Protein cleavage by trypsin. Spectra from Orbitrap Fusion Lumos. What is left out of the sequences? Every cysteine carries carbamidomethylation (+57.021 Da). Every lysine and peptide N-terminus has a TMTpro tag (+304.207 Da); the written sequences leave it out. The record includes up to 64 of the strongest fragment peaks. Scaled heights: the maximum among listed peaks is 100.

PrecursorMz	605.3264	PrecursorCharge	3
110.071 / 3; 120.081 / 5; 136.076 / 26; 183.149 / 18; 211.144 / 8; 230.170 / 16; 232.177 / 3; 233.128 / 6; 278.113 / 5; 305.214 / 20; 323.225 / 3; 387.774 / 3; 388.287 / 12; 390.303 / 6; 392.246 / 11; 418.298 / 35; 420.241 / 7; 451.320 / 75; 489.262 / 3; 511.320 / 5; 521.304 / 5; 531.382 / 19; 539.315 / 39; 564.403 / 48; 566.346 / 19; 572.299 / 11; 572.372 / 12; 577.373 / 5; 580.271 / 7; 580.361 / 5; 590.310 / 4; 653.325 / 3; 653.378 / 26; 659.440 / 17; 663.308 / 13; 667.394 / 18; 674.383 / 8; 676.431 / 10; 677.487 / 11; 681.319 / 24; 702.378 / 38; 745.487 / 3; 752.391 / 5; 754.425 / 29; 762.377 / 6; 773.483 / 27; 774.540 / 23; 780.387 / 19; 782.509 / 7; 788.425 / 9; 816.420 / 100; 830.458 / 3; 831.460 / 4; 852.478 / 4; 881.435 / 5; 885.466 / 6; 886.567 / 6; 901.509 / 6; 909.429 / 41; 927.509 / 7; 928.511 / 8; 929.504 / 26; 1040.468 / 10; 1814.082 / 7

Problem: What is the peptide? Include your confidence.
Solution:
* SFYNLMTSDK (very high, 99%)

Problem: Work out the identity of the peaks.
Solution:
* 451.320 = y1
* 566.346 = y2
* 653.378 = y3
* 754.425 = y4
* 885.466 = y5
* 392.246 = b1
* 539.315 = b2
* 702.378 = b3
* 816.420 = b4
* 929.504 = b5
* 521.304 = b2-H2O
* 511.320 = a2
* 674.383 = a3
* 788.425 = a4
* 901.509 = a5
* 278.113 = internal YN
* 120.081 = imm(F)
* 136.076 = imm(Y)
* 305.214 = whole tag
Probably co-isolated: DCTVEMPILK (3+), giving y2 564.403, b2 580.271, y3 677.487, b3 681.319, y4 774.540, b4 780.387, b5 909.429, b6 1040.468